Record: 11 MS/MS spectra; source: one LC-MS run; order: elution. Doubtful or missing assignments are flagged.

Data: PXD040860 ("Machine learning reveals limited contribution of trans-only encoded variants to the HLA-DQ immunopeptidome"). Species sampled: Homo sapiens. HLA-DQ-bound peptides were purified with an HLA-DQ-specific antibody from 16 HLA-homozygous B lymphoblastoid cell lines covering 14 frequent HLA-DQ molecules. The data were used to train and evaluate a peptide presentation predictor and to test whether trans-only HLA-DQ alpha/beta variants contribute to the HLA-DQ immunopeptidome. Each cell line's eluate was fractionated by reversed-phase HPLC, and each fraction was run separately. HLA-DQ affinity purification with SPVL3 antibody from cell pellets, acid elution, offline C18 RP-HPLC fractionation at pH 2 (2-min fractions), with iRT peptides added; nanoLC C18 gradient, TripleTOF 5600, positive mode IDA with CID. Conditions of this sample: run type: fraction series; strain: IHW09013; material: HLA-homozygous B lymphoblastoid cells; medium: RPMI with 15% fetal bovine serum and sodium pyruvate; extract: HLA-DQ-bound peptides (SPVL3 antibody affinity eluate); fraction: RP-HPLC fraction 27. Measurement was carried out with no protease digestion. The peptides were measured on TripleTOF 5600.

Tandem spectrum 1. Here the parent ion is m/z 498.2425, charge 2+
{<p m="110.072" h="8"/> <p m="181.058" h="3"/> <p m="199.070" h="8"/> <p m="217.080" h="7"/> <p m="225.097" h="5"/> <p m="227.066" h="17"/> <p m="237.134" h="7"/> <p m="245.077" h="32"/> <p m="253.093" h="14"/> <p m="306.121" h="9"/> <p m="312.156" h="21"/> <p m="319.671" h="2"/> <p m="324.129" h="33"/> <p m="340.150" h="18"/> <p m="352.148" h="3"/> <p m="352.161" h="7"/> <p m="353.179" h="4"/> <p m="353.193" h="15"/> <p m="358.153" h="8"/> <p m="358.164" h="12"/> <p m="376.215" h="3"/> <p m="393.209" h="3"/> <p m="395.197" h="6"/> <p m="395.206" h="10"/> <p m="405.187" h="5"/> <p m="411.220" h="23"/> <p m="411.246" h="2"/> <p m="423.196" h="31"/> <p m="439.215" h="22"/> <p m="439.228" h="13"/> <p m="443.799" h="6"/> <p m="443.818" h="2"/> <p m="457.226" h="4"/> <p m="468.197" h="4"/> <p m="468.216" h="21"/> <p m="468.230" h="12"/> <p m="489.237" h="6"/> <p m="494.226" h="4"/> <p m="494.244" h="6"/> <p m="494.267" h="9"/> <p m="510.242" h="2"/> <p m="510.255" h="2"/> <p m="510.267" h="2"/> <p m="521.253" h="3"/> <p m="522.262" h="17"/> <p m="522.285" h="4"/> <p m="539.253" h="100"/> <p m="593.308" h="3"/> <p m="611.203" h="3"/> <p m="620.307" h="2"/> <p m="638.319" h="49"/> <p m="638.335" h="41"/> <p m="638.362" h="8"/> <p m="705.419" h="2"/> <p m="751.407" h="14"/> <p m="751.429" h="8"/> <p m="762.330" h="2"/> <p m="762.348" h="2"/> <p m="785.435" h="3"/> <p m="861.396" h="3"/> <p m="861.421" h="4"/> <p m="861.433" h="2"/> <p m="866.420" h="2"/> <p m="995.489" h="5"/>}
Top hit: unidentified

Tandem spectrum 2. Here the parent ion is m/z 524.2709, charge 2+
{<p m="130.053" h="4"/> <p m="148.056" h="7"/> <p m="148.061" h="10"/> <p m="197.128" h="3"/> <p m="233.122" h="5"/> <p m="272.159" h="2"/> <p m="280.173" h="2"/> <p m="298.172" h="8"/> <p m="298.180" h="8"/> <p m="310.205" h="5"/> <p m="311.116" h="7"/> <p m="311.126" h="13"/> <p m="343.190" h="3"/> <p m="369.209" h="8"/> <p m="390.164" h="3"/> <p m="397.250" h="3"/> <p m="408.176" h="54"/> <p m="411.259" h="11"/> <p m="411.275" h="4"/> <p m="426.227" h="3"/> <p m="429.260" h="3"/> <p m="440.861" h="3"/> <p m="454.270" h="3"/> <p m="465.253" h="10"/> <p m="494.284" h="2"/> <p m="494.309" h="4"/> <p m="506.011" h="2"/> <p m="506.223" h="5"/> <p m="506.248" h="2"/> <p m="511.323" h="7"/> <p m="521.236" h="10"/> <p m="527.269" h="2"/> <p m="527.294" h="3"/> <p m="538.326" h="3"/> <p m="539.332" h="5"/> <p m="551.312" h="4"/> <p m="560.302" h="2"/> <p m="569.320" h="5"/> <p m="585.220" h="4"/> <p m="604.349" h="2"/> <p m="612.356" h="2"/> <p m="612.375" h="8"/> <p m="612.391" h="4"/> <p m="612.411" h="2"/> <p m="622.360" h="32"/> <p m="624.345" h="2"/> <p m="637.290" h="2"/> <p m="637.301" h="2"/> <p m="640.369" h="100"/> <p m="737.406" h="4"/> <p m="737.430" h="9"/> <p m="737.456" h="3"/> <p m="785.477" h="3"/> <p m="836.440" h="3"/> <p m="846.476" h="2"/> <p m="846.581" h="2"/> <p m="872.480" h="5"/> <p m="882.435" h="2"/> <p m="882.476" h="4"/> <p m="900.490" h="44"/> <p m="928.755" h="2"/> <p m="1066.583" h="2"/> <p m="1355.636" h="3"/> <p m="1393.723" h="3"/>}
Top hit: no reliable match

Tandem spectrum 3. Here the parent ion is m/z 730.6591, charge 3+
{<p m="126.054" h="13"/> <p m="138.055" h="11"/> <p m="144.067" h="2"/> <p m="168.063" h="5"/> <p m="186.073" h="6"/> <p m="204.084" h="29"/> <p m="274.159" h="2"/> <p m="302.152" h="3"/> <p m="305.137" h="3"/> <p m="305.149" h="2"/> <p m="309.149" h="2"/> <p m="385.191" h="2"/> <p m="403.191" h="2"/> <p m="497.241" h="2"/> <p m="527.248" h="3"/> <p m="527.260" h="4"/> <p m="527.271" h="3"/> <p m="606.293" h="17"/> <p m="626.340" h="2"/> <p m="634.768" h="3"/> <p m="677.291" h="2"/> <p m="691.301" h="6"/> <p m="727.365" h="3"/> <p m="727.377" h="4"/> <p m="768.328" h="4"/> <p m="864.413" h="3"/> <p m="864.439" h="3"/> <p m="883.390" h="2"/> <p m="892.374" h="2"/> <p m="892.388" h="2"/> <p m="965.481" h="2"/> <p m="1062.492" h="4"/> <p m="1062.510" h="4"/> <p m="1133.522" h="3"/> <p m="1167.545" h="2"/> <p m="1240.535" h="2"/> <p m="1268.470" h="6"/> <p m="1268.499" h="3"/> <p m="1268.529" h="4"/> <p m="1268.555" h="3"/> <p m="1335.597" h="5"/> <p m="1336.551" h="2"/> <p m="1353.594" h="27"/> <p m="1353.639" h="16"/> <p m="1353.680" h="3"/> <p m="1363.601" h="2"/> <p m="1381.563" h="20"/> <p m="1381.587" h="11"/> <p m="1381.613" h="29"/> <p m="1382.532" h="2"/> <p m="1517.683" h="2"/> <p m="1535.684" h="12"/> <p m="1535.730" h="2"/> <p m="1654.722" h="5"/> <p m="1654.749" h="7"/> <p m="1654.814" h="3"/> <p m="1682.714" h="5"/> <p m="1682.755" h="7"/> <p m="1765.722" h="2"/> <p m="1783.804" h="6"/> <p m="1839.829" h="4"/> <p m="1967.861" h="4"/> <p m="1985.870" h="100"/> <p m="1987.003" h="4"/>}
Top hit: no peptide assigned

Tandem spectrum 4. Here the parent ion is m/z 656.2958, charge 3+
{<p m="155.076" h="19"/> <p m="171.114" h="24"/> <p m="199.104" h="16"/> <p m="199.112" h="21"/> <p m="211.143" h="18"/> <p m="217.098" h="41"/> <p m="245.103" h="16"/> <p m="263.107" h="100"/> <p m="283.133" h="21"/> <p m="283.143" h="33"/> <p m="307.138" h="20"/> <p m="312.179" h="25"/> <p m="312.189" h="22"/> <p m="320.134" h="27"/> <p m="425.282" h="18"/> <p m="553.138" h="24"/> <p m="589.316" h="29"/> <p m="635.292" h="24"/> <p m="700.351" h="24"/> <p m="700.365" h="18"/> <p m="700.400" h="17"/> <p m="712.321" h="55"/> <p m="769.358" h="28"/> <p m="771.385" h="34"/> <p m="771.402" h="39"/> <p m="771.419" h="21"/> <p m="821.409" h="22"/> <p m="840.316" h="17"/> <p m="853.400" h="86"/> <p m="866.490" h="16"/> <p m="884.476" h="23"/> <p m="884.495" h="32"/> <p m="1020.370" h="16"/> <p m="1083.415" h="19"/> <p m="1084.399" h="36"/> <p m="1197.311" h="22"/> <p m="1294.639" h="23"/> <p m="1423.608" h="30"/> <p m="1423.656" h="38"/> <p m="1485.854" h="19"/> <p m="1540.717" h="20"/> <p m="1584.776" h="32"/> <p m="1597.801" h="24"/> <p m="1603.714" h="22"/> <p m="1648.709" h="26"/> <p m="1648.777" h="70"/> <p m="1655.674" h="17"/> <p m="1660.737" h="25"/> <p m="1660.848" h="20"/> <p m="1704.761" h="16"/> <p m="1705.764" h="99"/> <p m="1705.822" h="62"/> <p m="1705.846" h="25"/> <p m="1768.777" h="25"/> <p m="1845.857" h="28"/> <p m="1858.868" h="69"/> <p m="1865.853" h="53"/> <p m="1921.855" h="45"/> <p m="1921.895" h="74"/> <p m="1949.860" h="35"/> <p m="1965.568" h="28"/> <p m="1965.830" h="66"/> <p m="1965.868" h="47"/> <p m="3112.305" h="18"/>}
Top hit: no confident match

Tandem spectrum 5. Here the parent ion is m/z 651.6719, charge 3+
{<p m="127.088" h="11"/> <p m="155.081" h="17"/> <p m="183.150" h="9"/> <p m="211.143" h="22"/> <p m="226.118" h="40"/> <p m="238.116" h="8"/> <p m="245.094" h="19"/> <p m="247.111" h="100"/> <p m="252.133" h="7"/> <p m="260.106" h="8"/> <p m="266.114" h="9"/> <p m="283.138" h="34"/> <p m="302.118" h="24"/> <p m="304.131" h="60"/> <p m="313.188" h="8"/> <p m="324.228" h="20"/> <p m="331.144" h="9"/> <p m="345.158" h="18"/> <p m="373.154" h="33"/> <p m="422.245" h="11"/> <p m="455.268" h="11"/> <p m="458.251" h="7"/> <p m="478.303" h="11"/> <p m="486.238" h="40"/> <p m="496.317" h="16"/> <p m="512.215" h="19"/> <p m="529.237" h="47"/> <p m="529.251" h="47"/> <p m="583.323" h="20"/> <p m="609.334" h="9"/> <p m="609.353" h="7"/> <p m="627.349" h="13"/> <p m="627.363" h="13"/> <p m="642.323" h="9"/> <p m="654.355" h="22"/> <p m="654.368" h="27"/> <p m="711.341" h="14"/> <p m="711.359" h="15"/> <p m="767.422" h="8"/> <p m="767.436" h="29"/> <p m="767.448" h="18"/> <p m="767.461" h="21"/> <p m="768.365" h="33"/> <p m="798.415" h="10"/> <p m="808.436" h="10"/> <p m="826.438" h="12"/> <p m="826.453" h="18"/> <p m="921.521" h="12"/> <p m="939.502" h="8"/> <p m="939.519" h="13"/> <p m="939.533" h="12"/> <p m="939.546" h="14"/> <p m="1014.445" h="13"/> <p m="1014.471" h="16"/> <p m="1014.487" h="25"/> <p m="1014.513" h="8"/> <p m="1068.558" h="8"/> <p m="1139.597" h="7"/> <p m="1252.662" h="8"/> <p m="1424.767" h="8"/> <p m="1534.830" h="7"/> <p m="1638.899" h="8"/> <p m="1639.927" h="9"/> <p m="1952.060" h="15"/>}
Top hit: ATPLLMQALPM(ox)GALPQGPM
Conf.: 0.90
Chemical formula: C86H145N21O24S3 | Backbone bonds with an ion: 8 of 18 | From protein: HLA class II histocompatibility antigen gamma chain (CD74, P04233) | Protein positions: 110-128 | Stretches of unproven order: A1-L5, Q7-A8, P10-A13, P15-Q16, P18-M19
Matched peaks: 247.111 (y2), 304.131 (y3), 529.237 (y5), 642.323 (y6), 1014.471 (y10), 496.317 (b5), 627.349 (b6), 826.453 (b8), 939.533 (b9), 1424.767 (b14), 512.215 (y5-NH3), 155.081 (b2-H2O), 252.133 (b3-H2O), 478.303 (b5-H2O), 609.334 (b6-H2O), 808.436 (b8-H2O), 921.521 (b9-H2O), 283.138 (internal PQG), 302.118 (internal PM(ox)G), 313.188 (internal QAL), 324.228 (internal PLL), 331.144 (internal MQA), 373.154 (internal PM(ox)GA), 455.268 (internal PLLM), 486.238 (internal PM(ox)GAL), 583.323 (internal PLLMQ), 654.368 (internal PLLMQA)

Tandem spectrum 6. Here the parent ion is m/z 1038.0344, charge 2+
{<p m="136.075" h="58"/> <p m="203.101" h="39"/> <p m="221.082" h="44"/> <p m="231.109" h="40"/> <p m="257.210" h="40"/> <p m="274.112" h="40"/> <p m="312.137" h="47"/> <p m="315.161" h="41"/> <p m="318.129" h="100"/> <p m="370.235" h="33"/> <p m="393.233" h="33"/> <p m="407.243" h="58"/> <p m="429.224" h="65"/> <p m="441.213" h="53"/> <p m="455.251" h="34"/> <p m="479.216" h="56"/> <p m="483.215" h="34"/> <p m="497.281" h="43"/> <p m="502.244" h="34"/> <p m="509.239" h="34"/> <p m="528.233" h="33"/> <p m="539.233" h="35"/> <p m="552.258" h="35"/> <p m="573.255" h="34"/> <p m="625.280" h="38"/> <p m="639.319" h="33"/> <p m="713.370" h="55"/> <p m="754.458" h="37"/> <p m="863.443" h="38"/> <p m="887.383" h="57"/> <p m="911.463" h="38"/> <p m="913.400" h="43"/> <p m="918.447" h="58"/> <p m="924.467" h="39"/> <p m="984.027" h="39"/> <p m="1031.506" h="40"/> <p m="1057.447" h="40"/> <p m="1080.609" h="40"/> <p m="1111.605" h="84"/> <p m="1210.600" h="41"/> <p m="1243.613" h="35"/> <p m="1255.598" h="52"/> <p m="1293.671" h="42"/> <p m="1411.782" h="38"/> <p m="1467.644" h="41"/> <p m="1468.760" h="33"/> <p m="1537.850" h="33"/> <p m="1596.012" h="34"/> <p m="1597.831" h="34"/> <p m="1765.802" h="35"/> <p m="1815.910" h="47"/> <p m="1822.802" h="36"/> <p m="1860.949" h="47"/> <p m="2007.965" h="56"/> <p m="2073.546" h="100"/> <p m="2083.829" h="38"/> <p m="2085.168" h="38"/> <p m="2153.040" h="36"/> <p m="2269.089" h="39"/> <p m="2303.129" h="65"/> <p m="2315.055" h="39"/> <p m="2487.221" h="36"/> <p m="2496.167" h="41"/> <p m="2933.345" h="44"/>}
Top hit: no reliable match

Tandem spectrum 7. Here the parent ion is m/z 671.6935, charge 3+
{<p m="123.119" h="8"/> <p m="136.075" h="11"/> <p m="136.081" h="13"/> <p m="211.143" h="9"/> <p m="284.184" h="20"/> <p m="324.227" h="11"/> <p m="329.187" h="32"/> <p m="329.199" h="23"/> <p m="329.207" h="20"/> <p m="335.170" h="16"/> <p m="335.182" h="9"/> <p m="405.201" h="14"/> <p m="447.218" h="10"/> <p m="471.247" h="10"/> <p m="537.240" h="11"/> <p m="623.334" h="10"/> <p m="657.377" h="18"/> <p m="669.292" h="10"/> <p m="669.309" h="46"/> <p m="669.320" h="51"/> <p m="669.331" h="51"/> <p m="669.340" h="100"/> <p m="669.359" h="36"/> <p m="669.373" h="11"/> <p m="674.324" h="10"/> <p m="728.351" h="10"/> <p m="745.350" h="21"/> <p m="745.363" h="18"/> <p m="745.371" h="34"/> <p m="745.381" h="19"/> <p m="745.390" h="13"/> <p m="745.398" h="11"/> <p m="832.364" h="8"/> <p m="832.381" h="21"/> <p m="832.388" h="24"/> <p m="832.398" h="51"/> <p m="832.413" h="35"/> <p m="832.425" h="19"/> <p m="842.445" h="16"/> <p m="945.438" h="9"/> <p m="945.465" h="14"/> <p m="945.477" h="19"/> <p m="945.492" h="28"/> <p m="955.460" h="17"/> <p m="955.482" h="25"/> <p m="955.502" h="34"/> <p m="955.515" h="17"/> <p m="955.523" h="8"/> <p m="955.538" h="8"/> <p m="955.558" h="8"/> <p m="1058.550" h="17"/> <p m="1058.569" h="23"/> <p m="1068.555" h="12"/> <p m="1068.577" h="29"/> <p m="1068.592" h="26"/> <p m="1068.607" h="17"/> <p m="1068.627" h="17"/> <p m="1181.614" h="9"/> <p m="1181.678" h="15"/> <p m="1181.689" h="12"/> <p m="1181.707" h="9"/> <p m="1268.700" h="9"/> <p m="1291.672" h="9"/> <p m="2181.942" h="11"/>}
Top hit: APFMANIPLLLYPQDGPR
Conf.: 0.90
Chemical formula: C94H145N23O24S | Backbone bonds with an ion: 6 of 17 | From protein: Prosaposin (PSAP, P07602) | Protein positions: 169-186 | Stretches of unproven order: A1-I7, P8-L9, P13-D15, G16-R18
Matched peaks: 329.199 (y3), 669.331 (y6), 335.170 (y6++), 832.398 (y7), 945.477 (y8), 1058.569 (y9), 1268.700 (y11), 745.371 (b7), 955.502 (b9), 1068.592 (b10), 1181.678 (b11), 728.351 (b7-NH3), 324.227 (internal IPL), 136.075 (imm. Y)

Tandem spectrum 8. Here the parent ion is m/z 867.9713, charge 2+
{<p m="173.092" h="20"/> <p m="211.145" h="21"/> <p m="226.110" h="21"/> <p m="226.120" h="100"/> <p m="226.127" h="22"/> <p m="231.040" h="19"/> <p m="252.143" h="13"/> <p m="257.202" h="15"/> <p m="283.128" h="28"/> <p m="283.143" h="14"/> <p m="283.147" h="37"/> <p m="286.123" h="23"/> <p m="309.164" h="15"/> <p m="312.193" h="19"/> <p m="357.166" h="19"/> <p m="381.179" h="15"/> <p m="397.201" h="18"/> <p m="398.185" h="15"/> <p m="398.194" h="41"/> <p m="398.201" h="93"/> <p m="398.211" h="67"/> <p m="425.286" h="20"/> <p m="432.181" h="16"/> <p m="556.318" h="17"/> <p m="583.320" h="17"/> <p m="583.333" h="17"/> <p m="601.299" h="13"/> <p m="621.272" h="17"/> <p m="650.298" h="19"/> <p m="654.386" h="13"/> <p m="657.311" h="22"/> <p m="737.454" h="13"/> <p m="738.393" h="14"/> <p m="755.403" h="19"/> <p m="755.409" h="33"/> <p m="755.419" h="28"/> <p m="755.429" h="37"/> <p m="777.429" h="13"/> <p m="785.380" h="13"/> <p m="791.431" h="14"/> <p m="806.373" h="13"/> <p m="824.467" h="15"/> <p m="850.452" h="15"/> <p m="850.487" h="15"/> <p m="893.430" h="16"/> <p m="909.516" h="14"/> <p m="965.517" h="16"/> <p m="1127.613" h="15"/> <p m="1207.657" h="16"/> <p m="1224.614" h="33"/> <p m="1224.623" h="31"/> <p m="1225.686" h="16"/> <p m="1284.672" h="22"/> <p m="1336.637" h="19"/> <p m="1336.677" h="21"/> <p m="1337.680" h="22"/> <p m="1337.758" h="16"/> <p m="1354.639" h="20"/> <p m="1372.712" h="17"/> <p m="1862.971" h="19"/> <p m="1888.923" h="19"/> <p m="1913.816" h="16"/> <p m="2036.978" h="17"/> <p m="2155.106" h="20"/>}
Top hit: TPLLMQALPMGALPQGP
Conf.: 0.99
Chemical formula: C78H131N19O21S2 | Backbone bonds with an ion: 8 of 16 | From protein: HLA class II histocompatibility antigen gamma chain (CD74, P04233) | Protein positions: 111-127 | Stretches of unproven order: T1-L3, Q6-A7, L8-P9, M10-A12, P14-Q15, G16-P17
Matched peaks: 173.092 (y2), 398.201 (y4), 312.193 (b3), 425.286 (b4), 556.318 (b5), 755.409 (b7), 965.517 (b9), 1224.623 (b12), 1337.758 (b13), 283.143 (y3-H2O), 381.179 (y4-NH3), 738.393 (b7-NH3), 850.487 (b8-H2O), 1207.657 (b12-NH3), 286.123 (internal PMG), 583.333 (internal PLLMQ)

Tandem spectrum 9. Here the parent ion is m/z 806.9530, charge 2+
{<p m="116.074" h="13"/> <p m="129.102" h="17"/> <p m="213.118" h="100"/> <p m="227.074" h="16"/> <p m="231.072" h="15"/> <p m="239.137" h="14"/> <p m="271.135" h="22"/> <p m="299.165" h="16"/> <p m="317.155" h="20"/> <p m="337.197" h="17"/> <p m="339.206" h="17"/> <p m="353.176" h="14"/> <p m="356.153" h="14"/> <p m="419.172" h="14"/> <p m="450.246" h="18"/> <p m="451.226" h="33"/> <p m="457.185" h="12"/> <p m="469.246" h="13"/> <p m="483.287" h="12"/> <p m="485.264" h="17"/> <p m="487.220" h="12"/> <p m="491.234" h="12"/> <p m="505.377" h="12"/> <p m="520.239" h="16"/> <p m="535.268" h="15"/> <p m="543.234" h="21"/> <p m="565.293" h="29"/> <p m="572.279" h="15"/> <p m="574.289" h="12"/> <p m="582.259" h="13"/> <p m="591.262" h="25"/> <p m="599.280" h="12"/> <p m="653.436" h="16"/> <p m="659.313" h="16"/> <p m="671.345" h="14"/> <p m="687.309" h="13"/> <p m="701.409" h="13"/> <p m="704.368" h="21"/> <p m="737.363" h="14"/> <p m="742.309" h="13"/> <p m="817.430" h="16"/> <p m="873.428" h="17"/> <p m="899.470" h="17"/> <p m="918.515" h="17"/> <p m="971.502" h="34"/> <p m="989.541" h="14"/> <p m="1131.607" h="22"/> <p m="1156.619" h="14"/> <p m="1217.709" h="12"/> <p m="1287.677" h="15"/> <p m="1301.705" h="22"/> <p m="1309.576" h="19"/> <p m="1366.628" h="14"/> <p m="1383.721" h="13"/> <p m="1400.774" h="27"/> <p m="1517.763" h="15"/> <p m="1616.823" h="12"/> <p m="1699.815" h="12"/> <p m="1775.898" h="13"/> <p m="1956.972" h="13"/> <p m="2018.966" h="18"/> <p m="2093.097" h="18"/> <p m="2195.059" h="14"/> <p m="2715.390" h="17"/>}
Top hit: LALENYITALQAVPP
Conf.: 0.95
Chemical formula: C75H121N17O22 | Backbone bonds with an ion: 7 of 14 | From protein: Amyloid-beta precursor protein (APP, P05067) | Protein positions: 471-485 | Stretches of unproven order: L1-Y6, L10-A12
Matched peaks: 116.074 (y1), 213.118 (y2), 704.368 (b6), 817.430 (b7), 918.515 (b8), 989.541 (b9), 1301.705 (b12), 1400.774 (b13), 687.309 (b6-NH3), 971.502 (b9-H2O), 1383.721 (b13-NH3), 520.239 (internal LENY)

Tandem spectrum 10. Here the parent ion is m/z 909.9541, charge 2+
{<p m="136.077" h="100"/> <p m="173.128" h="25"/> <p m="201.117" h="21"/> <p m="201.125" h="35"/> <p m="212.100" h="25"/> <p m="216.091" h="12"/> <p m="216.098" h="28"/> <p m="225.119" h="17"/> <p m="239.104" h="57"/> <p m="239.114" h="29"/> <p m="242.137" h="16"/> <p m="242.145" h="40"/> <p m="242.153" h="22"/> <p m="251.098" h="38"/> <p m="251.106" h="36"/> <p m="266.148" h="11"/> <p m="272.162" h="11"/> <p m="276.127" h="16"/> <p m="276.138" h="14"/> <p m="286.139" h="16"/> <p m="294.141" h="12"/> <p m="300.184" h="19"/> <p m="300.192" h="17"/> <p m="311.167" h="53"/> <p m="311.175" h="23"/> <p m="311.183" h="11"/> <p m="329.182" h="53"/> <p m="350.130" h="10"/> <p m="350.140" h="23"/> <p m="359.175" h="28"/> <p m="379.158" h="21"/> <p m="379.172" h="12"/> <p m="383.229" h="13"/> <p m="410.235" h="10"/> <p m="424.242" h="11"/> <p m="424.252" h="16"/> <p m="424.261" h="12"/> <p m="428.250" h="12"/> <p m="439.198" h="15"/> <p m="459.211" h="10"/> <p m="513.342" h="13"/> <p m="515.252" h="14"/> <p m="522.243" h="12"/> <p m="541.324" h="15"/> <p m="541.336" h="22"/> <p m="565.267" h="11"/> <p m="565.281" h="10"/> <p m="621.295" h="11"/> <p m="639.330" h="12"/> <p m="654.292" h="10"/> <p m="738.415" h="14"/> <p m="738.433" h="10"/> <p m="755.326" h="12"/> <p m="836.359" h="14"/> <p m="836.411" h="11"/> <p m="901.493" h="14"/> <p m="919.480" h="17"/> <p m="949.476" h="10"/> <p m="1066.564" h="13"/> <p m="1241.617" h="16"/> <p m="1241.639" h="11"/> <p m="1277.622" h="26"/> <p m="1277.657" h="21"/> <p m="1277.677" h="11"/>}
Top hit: no reliable match

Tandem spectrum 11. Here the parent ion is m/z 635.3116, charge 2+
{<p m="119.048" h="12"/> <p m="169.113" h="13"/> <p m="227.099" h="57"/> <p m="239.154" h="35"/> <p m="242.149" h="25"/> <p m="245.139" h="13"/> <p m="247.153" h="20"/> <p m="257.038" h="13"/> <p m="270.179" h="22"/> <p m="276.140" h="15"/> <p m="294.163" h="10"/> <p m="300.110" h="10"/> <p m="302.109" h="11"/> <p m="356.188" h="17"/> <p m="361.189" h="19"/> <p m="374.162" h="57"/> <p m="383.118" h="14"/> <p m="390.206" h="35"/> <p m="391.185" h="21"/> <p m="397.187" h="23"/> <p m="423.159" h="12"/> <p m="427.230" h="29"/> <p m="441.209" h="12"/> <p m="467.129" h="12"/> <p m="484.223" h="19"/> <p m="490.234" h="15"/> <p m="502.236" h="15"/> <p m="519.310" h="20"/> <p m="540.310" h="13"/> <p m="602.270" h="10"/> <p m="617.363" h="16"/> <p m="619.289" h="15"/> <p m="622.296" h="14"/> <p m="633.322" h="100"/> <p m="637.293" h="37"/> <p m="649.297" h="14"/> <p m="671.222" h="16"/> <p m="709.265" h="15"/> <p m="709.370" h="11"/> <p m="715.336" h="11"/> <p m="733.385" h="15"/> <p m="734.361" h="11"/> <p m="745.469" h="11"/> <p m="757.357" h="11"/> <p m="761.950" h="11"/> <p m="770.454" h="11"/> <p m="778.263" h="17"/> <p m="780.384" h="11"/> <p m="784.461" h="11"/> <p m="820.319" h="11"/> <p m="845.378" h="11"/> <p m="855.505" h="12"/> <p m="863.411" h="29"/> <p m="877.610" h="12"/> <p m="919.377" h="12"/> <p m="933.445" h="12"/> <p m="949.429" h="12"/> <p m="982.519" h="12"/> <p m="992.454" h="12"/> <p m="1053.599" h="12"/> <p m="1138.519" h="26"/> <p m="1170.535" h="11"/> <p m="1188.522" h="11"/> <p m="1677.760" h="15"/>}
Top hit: VNFEFPEFQL
Conf.: 0.98
Chemical formula: C62H84N12O17 | Backbone bonds with an ion: 7 of 9 | From protein: Small ribosomal subunit protein eS7 (RPS7, P62081) | Protein positions: 185-194 | Stretches of unproven order: N2-F3, F8-Q9
Matched peaks: 633.322 (y5), 780.384 (y6), 1170.535 (y9), 361.189 (b3), 490.234 (b4), 637.293 (b5), 734.361 (b6), 863.411 (b7), 1138.519 (b9), 242.149 (y2-H2O), 390.206 (y3-NH3), 619.289 (b5-H2O), 845.378 (b7-H2O), 992.454 (b8-H2O), 502.236 (internal PEFQ)